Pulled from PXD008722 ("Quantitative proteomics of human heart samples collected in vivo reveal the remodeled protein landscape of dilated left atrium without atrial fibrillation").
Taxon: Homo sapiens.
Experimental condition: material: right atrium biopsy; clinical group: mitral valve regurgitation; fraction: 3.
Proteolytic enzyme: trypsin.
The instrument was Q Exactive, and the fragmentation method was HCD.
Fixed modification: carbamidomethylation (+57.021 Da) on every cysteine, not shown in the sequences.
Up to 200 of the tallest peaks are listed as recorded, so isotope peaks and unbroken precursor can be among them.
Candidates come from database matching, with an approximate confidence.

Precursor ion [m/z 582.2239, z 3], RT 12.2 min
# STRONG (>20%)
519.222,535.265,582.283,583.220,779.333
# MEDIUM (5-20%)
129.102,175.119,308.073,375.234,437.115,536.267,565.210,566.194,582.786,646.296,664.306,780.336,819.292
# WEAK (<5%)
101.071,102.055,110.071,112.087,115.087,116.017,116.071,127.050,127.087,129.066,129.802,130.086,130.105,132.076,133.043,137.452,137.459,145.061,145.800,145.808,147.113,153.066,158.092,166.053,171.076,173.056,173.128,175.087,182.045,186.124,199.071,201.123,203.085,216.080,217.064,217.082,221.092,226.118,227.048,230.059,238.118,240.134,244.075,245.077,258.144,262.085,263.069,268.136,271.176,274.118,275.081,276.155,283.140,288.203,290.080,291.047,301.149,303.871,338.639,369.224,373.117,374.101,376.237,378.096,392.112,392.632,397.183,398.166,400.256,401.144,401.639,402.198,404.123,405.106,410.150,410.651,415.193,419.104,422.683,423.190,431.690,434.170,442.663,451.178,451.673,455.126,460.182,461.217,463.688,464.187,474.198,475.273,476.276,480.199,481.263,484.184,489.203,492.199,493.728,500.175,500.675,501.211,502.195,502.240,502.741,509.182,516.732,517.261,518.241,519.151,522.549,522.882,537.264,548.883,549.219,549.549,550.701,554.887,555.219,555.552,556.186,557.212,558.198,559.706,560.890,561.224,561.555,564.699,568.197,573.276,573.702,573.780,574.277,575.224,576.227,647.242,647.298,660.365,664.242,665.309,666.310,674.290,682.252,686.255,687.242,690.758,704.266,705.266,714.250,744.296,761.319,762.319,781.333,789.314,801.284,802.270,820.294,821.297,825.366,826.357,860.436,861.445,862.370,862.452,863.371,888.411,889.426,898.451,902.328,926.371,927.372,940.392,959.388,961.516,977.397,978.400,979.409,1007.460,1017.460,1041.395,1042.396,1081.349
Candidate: DGKNCEDM[Oxidation]DECSIR [very high]
Intensity explained: 35%
Cleavages seen: 12 of 13
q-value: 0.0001
Protein match: Fibrillin-1 (FBN1, P35555)
Protein's organism: Homo sapiens
Measured neutral mass: 1743.650 Da
Order not shown by the fragments: D1-G2
Peak identities: 102.06 imm(E), 112.09 imm(R-17), 133.04 imm(C(cam)), 145.06 a2, 158.09 y1-17, 173.06 b2, 175.12 y1, 268.14 y4(2+), 271.18 y2-17, 283.14 b3-18, 288.20 y2, 301.15 b3, 374.10 internal EDM[Oxidation]-18, 375.23 y3, 376.24 y3+i, 378.10 internal DM[Oxidation]D, 392.11 internal EDM[Oxidation], 397.18 b4-18, 398.17 b4-17, 401.14 b7-18(2+), 401.64 b7-17(2+), 404.12 internal NCE, 405.11 internal CED, 410.15 b7(2+), 410.65 b7(2+)+i, 415.19 b4, 431.69 y7-64(2+), 463.69 y7(2+), 518.24 y4-17, 519.15 internal NCED, 535.27 y4, 536.27 y4+i, 557.21 b5-18, 558.20 b5-17, 560.89 precursor-64(3+), 561.22 precursor-64(3+)+i, 561.56 precursor-64(3+)+2i, 575.22 b5, 576.23 b5+i, 646.30 y5-18, 647.30 y5-18+i, 664.31 y5, 665.31 y5+i, 666.31 y5+2i, 686.26 b6-18, 687.24 b6-17, 704.27 b6, 705.27 b6+i, 714.25 y11-17(2+), 761.32 y6-18, 762.32 y6-18+i, 779.33 y6, 780.34 y6+i, 781.33 y6+2i, 801.28 b7-18, 802.27 b7-17, 819.29 b7, 820.29 b7+i, 821.30 b7+2i, 862.37 y7-64, 863.37 y7-64+i, 902.33 b8-64, 926.37 y7, 927.37 y7+i, 977.40 y8-64, 978.40 y8-64+i, 979.41 y8-64+2i, 1041.40 y8, 1042.40 y8+i, 1081.35 b9